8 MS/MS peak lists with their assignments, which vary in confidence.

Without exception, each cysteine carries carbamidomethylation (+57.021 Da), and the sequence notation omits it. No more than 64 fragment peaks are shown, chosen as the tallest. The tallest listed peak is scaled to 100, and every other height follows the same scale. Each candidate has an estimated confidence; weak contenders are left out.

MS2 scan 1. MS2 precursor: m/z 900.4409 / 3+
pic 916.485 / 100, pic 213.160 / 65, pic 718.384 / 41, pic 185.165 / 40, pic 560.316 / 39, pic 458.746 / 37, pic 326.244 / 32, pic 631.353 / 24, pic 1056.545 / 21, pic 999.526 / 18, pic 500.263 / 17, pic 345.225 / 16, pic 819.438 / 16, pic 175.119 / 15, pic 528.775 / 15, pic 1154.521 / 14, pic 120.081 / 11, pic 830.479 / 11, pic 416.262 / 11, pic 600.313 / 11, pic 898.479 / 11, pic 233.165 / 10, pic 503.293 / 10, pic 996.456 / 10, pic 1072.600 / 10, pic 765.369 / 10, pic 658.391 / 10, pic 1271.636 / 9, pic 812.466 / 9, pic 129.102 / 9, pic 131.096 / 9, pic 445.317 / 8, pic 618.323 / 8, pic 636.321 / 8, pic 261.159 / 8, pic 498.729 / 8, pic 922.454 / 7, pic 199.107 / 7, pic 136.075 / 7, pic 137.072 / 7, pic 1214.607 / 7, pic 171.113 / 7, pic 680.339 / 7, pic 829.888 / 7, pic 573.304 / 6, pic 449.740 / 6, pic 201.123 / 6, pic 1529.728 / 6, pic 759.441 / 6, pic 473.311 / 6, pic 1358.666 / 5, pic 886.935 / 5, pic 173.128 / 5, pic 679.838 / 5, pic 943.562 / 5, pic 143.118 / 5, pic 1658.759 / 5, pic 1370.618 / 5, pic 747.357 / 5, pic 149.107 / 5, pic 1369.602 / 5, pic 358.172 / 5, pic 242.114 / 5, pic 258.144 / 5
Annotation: [(916.49, "y10"), (213.16, "b2"), (718.38, "y8"), (185.17, "a2"), (560.32, "y6"), (458.75, "y10 2+"), (326.24, "b3"), (631.35, "y7"), (1056.55, "y12-H3PO4"), (999.53, "y11-H3PO4"), (500.26, "y11-H3PO4 2+"), (345.23, "y3"), (819.44, "y9"), (175.12, "y1"), (528.78, "y12-H3PO4 2+"), (1154.52, "y12"), (120.08, "Imm-F"), (830.48, "b9"), (416.26, "y4"), (898.48, "y10-H2O"), (233.17, "int LF-CO"), (503.29, "y5"), (1072.60, "b11"), (765.37, "y18-H3PO4 2+"), (658.39, "b7"), (1271.64, "y15-H3PO4"), (812.47, "b9-H2O"), (445.32, "a4"), (636.32, "y15-H3PO4 2+"), (261.16, "int LF"), (199.11, "int PT"), (1214.61, "y14-H3PO4"), (171.11, "int GI"), (680.34, "y16-H3PO4 2+ M+1"), (829.89, "y19-H3PO4 2+"), (449.74, "y10-H2O 2+"), (1529.73, "y18-H3PO4"), (759.44, "b8"), (473.31, "b4"), (1358.67, "y16-H3PO4"), (679.84, "y16-H3PO4 2+"), (943.56, "b10"), (143.12, "int GI-CO"), (1658.76, "y19-H3PO4"), (1370.62, "y15 M+1"), (1369.60, "y15")]
Shortlist:
1) LVLFGGATALEGNSGGTGT[Phospho]PTSAGSAGIR (confidence 99%)
PTMs: phosphorylation on T19

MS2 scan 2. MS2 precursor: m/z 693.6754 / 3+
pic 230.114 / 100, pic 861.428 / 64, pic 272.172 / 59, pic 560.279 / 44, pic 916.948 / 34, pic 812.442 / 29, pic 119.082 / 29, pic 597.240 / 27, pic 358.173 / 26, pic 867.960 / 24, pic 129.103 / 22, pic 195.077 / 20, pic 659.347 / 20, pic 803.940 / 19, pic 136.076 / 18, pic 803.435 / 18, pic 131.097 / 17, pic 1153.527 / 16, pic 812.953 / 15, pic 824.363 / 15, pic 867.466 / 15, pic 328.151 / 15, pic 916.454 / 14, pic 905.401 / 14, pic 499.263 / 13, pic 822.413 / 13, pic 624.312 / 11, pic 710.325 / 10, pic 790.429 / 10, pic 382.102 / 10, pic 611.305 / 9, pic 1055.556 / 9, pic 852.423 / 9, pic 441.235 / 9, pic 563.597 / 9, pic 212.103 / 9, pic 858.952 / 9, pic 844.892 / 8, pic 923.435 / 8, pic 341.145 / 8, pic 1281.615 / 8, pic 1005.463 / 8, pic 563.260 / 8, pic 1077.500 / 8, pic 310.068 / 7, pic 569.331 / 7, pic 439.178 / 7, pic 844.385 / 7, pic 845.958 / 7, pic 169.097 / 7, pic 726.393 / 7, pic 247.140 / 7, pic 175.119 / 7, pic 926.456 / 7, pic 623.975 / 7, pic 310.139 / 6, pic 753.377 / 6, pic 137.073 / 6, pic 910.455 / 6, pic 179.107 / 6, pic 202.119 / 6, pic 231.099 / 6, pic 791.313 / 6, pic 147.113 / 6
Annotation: [(230.11, "b2"), (861.43, "y15 2+"), (272.17, "y2"), (916.95, "y16-NH3 2+"), (597.24, "y5"), (358.17, "b3"), (1153.53, "y10"), (824.36, "y7"), (328.15, "int PTE"), (916.45, "y16-H2O 2+"), (499.26, "y5-H3PO4"), (710.33, "y6"), (1055.56, "y10-H3PO4"), (852.42, "y15-H2O 2+"), (441.24, "int PTEI"), (212.10, "b2-H2O"), (923.44, "y8"), (341.15, "b3-NH3"), (1281.62, "y11"), (569.33, "int PTEIK"), (726.39, "y7-H3PO4"), (175.12, "y1"), (310.14, "int PTE-H2O"), (753.38, "y13-H2O 2+"), (202.12, "a2"), (231.10, "int TE")]
Shortlist:
1) TQQPTEIKTEVNLGTS[Phospho]PR (confidence 95%)
PTMs: phosphorylation on S16

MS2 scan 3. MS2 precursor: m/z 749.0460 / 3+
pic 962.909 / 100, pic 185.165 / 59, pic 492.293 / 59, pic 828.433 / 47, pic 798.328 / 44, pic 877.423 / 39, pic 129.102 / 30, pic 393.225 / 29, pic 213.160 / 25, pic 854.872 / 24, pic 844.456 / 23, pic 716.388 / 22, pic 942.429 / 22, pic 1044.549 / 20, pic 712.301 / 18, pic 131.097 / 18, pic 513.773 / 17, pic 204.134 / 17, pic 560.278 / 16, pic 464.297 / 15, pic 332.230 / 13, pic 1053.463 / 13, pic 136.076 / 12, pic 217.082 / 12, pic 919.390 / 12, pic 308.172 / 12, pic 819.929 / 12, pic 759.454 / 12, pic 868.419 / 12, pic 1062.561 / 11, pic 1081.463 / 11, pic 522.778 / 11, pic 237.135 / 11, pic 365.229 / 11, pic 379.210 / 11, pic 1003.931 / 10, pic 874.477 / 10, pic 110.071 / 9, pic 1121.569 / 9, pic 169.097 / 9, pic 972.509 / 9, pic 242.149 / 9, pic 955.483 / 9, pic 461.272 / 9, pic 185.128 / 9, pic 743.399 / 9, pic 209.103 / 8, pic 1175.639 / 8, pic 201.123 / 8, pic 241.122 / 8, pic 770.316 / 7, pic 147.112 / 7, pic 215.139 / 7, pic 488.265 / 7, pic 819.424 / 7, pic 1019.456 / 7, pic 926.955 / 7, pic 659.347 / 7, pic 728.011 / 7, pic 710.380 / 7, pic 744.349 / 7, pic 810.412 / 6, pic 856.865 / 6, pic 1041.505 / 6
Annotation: [(492.29, "b5"), (828.43, "y16-H3PO4 2+"), (877.42, "y16 2+"), (129.10, "y1-H2O"), (393.23, "b4"), (844.46, "y8-H3PO4"), (716.39, "precursor-H3PO4 3+"), (942.43, "y8"), (1044.55, "b11-H2O"), (204.13, "y2"), (464.30, "a5"), (332.23, "y3"), (1053.46, "y9-NH3"), (217.08, "int DT"), (308.17, "int AHV"), (759.45, "b8"), (868.42, "y16-H2O 2+"), (1062.56, "b11"), (522.78, "b11-H2O 2+"), (237.14, "int HV"), (365.23, "a4"), (379.21, "int AAHV"), (874.48, "b9"), (110.07, "Imm-H"), (169.10, "int PA"), (972.51, "y9-H3PO4"), (242.15, "int LQ"), (461.27, "y4"), (185.13, "b2"), (209.10, "int AH"), (1175.64, "b12"), (201.12, "int SL"), (147.11, "y1"), (488.27, "b10 2+"), (926.96, "y17 2+"), (1041.51, "b20-NH3 2+")]
Shortlist:
1) IAAHVPAVDTSLQTNS[Phospho]VEKGK (confidence 95%)
PTMs: phosphorylation on S16

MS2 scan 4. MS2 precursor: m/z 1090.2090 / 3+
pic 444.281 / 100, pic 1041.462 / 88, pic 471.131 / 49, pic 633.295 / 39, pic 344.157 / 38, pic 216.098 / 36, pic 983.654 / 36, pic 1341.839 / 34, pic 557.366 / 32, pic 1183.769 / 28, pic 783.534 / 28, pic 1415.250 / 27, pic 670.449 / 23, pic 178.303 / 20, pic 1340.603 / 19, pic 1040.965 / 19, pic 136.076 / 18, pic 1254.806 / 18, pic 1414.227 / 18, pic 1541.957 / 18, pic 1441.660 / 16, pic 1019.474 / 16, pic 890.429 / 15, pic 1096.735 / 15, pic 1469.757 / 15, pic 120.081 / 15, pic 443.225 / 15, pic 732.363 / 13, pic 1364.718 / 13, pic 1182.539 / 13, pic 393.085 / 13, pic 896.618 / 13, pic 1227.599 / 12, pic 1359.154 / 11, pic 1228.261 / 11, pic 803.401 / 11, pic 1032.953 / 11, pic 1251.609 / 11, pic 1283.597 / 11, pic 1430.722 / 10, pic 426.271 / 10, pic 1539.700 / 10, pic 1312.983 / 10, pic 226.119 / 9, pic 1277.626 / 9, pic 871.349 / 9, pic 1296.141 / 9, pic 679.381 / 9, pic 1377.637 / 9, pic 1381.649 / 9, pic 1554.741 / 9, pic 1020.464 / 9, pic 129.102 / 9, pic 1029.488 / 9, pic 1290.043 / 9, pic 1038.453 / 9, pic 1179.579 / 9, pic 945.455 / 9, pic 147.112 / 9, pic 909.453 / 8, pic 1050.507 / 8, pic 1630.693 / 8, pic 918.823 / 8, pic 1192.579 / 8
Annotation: [(444.28, "y4"), (344.16, "b3"), (216.10, "b2"), (983.65, "y9"), (1341.84, "y13"), (557.37, "y5"), (1183.77, "y11"), (783.53, "y7"), (670.45, "y6"), (1254.81, "y12"), (1541.96, "y15"), (1096.74, "y10"), (443.23, "b4"), (1364.72, "y26-H3PO4 2+"), (896.62, "y8"), (426.27, "y4-H2O"), (871.35, "b8-H2O"), (129.10, "y1-H2O"), (147.11, "y1")]
Shortlist:
1) SQQVSDDEEDDS[Phospho]KLASLSASLSLLLLPSLK (confidence 50%)
2) SQQVS[Phospho]DDEEDDSKLASLSASLSLLLLPSLK (confidence 30%)
3) SQQVSDDEEDDSKLAS[Phospho]LSASLSLLLLPSLK (confidence 20%)
The fragments leave the site open.

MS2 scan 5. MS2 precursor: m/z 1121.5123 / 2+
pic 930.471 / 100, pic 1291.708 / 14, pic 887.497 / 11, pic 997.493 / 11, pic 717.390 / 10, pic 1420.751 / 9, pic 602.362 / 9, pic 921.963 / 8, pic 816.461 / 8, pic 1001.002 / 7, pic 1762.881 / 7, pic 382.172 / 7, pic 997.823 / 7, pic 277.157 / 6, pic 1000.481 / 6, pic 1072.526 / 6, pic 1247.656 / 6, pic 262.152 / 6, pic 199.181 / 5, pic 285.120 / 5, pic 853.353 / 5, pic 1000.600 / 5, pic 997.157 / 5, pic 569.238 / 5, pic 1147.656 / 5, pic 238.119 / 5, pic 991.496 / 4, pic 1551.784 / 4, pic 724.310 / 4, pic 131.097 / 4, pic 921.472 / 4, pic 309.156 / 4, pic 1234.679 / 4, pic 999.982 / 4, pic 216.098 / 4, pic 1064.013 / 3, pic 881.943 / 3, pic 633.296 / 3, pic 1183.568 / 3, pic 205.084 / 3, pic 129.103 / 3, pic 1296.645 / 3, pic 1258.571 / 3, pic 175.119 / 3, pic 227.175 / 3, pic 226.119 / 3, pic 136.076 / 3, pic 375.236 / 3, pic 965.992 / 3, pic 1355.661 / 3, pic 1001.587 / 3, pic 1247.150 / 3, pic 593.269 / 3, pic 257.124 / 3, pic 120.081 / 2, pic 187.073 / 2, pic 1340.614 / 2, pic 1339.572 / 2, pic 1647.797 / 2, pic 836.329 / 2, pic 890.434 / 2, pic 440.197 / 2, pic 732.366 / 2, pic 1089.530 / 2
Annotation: [(930.47, "y17 2+"), (1291.71, "y12"), (887.50, "y8"), (717.39, "y6"), (1420.75, "y13"), (602.36, "y5"), (921.96, "y17-NH3 2+"), (816.46, "y7"), (1001.00, "y19-NH3 2+"), (1762.88, "y16"), (382.17, "b5-H3PO4"), (1072.53, "precursor-H3PO4 2+"), (262.15, "y2"), (199.18, "int LL-CO"), (285.12, "b4-H3PO4"), (853.35, "b9-H3PO4"), (569.24, "int PPNME"), (1147.66, "y10"), (1551.78, "y14"), (724.31, "b8-H3PO4"), (921.47, "y17-H2O 2+"), (309.16, "int PPN"), (1234.68, "y11"), (216.10, "int GSA"), (881.94, "y16 2+"), (175.12, "y1"), (227.18, "int LL"), (375.24, "y3"), (965.99, "y18 2+"), (593.27, "b7-H3PO4"), (120.08, "Imm-F"), (187.07, "int EG"), (440.20, "int PPNM")]
Shortlist:
1) S[Phospho]GSAPPNMEGSFLAVDNLLSR (confidence 50%)
2) SGS[Phospho]APPNMEGSFLAVDNLLSR (confidence 45%)
The fragments leave the site open.

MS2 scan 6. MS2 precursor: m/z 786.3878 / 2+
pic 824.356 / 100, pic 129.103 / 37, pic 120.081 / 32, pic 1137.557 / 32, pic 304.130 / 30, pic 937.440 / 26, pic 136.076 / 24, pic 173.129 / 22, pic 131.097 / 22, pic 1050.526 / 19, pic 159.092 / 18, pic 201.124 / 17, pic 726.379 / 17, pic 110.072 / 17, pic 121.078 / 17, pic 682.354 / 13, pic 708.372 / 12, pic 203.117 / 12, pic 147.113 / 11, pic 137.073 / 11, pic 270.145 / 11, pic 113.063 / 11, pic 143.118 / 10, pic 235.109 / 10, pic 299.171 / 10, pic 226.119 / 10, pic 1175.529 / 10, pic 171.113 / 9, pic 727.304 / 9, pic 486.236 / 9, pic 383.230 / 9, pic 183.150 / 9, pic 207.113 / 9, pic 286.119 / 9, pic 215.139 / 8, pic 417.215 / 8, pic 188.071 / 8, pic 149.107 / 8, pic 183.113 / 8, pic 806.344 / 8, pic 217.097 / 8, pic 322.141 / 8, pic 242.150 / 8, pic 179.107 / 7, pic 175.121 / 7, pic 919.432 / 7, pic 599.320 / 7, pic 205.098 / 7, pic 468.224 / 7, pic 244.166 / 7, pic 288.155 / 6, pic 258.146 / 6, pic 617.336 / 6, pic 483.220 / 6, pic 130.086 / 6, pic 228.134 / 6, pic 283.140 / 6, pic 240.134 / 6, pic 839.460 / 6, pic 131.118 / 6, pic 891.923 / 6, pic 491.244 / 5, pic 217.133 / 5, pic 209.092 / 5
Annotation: [(824.36, "y7"), (129.10, "y1-H2O"), (120.08, "Imm-F"), (1137.56, "y10"), (304.13, "b3-H2O"), (937.44, "y8"), (173.13, "int SL-CO"), (1050.53, "y9"), (201.12, "int SL"), (726.38, "y7-H3PO4"), (147.11, "y1"), (270.15, "int SSL-H2O"), (235.11, "b2"), (727.30, "y6"), (207.11, "a2"), (417.22, "b4-H2O"), (183.11, "int SL-H2O"), (806.34, "y7-H2O"), (217.10, "b2-H2O"), (322.14, "b3"), (919.43, "y8-H2O"), (244.17, "y2"), (288.16, "int SSL"), (617.34, "b6-H2O"), (130.09, "y1-NH3"), (839.46, "y8-H3PO4")]
Shortlist:
1) FSSLSLLPSQTS[Phospho]PK (confidence 70%)
2) FSSLSLLPSQT[Phospho]SPK (confidence 20%)
3) FSSLSLLPS[Phospho]QTSPK (confidence 10%)
The fragments leave the site open.

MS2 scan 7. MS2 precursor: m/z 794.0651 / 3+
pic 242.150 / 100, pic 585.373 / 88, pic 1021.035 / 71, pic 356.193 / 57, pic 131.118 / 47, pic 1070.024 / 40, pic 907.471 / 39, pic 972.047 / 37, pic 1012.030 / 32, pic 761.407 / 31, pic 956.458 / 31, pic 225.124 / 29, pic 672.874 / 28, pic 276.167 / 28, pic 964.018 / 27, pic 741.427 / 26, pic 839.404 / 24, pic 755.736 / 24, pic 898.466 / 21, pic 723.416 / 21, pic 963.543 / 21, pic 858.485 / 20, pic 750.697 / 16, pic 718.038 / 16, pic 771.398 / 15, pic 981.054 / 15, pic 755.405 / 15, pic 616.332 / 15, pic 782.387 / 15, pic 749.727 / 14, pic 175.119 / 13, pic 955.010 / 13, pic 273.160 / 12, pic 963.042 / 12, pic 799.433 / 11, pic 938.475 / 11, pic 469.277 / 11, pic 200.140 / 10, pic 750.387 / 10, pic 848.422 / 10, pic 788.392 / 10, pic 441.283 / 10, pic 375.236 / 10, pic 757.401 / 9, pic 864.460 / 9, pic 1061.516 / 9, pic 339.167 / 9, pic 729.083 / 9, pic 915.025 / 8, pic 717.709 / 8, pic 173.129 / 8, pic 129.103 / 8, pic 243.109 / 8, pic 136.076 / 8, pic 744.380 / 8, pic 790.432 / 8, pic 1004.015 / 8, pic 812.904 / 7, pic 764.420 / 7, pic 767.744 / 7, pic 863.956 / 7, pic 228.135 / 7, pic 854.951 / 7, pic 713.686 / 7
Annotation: [(242.15, "b2"), (585.37, "y5"), (1021.04, "y18-H3PO4 2+"), (356.19, "b3"), (1070.02, "y18 2+"), (907.47, "y16-H3PO4 2+"), (761.41, "precursor-H3PO4 3+"), (956.46, "y16 2+"), (225.12, "b2-NH3"), (672.87, "b12-H3PO4 2+"), (276.17, "y2"), (964.02, "y17-H3PO4 2+"), (741.43, "y7-H3PO4"), (839.40, "y7"), (771.40, "b13 2+"), (616.33, "b11-H3PO4 2+"), (175.12, "y1"), (799.43, "y14-H3PO4 2+"), (938.48, "y8"), (469.28, "b4"), (200.14, "int NL-CO"), (848.42, "y14 2+"), (788.39, "precursor-NH3 3+"), (441.28, "a4"), (375.24, "y3"), (864.46, "y15-H3PO4 2+ M+1"), (1061.52, "y18-NH3 2+"), (339.17, "b3-NH3"), (243.11, "int QN"), (744.38, "y12 2+"), (812.90, "y13 2+"), (863.96, "y15-H3PO4 2+"), (228.14, "int NL"), (713.69, "y18 3+")]
Shortlist:
1) LQNLSEAHIRS[Phospho]LVSS[Phospho]PLVTR (confidence 80%)
2) LQNLSEAHIRS[Phospho]LVS[Phospho]SPLVTR (confidence 20%)
The fragments leave the site open.

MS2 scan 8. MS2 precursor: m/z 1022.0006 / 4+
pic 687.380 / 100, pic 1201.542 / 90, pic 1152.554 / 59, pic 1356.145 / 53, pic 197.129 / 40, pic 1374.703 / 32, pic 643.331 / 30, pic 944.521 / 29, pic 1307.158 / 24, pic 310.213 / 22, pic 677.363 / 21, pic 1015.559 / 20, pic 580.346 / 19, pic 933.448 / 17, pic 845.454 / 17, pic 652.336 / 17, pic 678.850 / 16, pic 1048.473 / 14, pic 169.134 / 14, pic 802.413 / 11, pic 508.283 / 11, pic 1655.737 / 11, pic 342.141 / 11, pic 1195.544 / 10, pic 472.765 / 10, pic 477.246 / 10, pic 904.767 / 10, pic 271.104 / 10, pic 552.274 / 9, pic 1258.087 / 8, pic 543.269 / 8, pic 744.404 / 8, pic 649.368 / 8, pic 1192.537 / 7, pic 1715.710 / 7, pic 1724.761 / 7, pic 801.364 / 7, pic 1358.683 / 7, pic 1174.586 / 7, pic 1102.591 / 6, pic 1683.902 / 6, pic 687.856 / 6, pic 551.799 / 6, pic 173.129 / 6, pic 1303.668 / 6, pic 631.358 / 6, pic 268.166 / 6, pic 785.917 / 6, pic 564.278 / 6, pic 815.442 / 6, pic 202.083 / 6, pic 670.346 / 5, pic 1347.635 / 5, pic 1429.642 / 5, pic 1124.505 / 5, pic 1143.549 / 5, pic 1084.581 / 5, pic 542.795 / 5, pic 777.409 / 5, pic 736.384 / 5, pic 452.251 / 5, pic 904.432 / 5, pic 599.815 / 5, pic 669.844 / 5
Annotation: [(687.38, "y6"), (1201.54, "y21 2+"), (1152.55, "y21-H3PO4 2+"), (1356.15, "y24 2+"), (197.13, "int PV"), (1374.70, "b14"), (643.33, "b13-H2O 2+"), (944.52, "b9"), (1307.16, "y24-H3PO4 2+"), (310.21, "int PVI"), (677.36, "b6"), (1015.56, "b10"), (580.35, "int PGPLSK"), (933.45, "y8"), (845.45, "b8"), (652.34, "b13 2+"), (678.85, "b14-H2O 2+"), (1048.47, "y9"), (169.13, "int PV-CO"), (802.41, "y7"), (508.28, "b10 2+"), (1655.74, "y14"), (1195.54, "y10"), (472.77, "b9 2+"), (477.25, "int IPHE"), (904.77, "y24 3+ M+1"), (1258.09, "y22 2+"), (649.37, "a6"), (1192.54, "y21-H2O 2+"), (1724.76, "y15-H3PO4"), (801.36, "y21 3+"), (1102.59, "b11"), (1683.90, "b17"), (687.86, "b14 2+"), (551.80, "b11 2+"), (173.13, "a2"), (1303.67, "b13"), (268.17, "int PAV"), (785.92, "b16 2+"), (564.28, "b5"), (202.08, "int SN"), (670.35, "y6-NH3"), (1347.64, "y24-NH3 2+"), (1429.64, "y12"), (1124.51, "y19 2+"), (1084.58, "b11-H2O"), (542.80, "b11-H2O 2+"), (777.41, "b16-NH3 2+"), (736.38, "b15 2+"), (452.25, "int PGPLS"), (904.43, "y24 3+"), (599.82, "b12-H2O 2+")]
Shortlist:
1) SIPHELPAVASNSAPVIPGPLSKS[Phospho]PESFFDMDPSLQSR (confidence 85%)
2) SIPHELPAVASNSAPVIPGPLS[Phospho]KSPESFFDMDPSLQSR (confidence 10%)
The fragments leave the site open.
PTMs: phosphorylation on S24

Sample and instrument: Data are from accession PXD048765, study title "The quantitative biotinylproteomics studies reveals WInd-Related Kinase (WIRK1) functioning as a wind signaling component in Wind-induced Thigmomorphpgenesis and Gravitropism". Organism: Arabidopsis thaliana. Aerial tissue urea extraction, streptavidin enrichment of biotinylproteins, SDS-PAGE in-gel trypsin digestion, streptavidin enrichment of biotinylpeptides, C18 nanoLC, Orbitrap Fusion Lumos, HCD, data-dependent acquisition. The instrument used was Orbitrap Fusion Lumos.